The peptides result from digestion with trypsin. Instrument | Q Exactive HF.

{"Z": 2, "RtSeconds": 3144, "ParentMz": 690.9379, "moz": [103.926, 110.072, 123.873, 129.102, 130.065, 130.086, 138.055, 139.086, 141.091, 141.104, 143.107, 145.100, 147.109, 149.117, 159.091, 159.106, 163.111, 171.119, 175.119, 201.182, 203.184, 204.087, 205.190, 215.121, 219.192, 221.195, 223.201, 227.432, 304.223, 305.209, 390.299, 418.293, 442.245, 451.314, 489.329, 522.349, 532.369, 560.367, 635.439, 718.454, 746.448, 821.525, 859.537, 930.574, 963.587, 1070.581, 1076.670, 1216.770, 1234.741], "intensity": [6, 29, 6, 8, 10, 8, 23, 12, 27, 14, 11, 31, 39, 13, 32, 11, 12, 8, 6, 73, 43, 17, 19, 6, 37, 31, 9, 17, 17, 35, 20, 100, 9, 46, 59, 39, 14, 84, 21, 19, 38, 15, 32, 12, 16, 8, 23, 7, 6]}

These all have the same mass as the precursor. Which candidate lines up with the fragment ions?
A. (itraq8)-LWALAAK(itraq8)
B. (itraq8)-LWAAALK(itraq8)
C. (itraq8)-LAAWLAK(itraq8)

C fits best. Matches (b and y ions) = 6 for A, 6 for B and 11 for C.

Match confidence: secure, 99%
Fragment ions:
* 159.091 = W immonium
* 305.209 = tag ion
* 390.299 = a1
* 418.293 = b1
* 442.245 = AAWL internal
* 451.314 = y1
* 489.329 = b2
* 522.349 = y2
* 532.369 = a3
* 560.367 = b3
* 635.439 = y3
* 718.454 = a4
* 746.448 = b4
* 821.525 = y4
* 859.537 = b5
* 930.574 = b6
* 963.587 = y6